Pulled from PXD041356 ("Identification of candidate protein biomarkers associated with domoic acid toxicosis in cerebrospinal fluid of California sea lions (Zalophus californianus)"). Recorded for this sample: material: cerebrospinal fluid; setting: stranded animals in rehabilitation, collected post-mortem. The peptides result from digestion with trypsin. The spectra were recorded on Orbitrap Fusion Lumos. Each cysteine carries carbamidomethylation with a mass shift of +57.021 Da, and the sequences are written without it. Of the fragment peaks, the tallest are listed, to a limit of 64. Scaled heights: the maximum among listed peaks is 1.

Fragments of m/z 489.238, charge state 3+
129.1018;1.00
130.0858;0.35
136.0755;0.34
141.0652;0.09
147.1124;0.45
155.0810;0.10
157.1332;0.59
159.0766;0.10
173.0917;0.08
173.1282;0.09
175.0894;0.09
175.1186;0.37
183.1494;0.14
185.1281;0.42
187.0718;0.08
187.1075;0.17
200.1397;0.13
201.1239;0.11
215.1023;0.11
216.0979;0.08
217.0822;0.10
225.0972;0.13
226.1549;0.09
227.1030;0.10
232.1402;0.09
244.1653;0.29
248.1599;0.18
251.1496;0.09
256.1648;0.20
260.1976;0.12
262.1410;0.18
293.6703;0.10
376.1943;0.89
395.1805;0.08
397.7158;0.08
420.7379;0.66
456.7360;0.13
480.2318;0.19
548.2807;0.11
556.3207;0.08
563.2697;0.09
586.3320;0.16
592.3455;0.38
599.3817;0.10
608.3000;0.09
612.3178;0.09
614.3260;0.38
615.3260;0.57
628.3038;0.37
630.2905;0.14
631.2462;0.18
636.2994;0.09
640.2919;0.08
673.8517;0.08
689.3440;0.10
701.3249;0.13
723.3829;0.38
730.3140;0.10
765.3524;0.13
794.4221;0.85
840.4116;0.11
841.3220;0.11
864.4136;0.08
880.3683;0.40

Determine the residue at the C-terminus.
Arginine, symbol R.

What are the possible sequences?
#1 KYQSEEDPLGGSR: very strong, 99%

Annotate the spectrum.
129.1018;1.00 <unknown>
130.0858;0.35 <unknown>
136.0755;0.34 <imm Y>
141.0652;0.09 <unknown>
147.1124;0.45 <unknown>
155.0810;0.10 <unknown>
157.1332;0.59 <unknown>
159.0766;0.10 <unknown>
173.0917;0.08 <unknown>
173.1282;0.09 <unknown>
175.0894;0.09 <unknown>
175.1186;0.37 <y1>
183.1494;0.14 <unknown>
185.1281;0.42 <unknown>
187.0718;0.08 <unknown>
187.1075;0.17 <unknown>
200.1397;0.13 <unknown>
201.1239;0.11 <unknown>
215.1023;0.11 <unknown>
216.0979;0.08 <unknown>
217.0822;0.10 <unknown>
225.0972;0.13 <unknown>
226.1549;0.09 <unknown>
227.1030;0.10 <unknown>
232.1402;0.09 <unknown>
244.1653;0.29 <unknown>
248.1599;0.18 <unknown>
251.1496;0.09 <unknown>
256.1648;0.20 <unknown>
260.1976;0.12 <unknown>
262.1410;0.18 <unknown>
293.6703;0.10 <y6^2>
376.1943;0.89 <y4>
395.1805;0.08 <unknown>
397.7158;0.08 <unknown>
420.7379;0.66 <unknown>
456.7360;0.13 <unknown>
480.2318;0.19 <y9^2>
548.2807;0.11 <unknown>
556.3207;0.08 <unknown>
563.2697;0.09 <unknown>
586.3320;0.16 <y6>
592.3455;0.38 <unknown>
599.3817;0.10 <unknown>
608.3000;0.09 <unknown>
612.3178;0.09 <unknown>
614.3260;0.38 <unknown>
615.3260;0.57 <unknown>
628.3038;0.37 <unknown>
630.2905;0.14 <unknown>
631.2462;0.18 <unknown>
636.2994;0.09 <b5>
640.2919;0.08 <unknown>
673.8517;0.08 <unknown>
689.3440;0.10 <unknown>
701.3249;0.13 <unknown>
723.3829;0.38 <unknown>
730.3140;0.10 <unknown>
765.3524;0.13 <b6>
794.4221;0.85 <unknown>
840.4116;0.11 <unknown>
841.3220;0.11 <unknown>
864.4136;0.08 <unknown>
880.3683;0.40 <b7>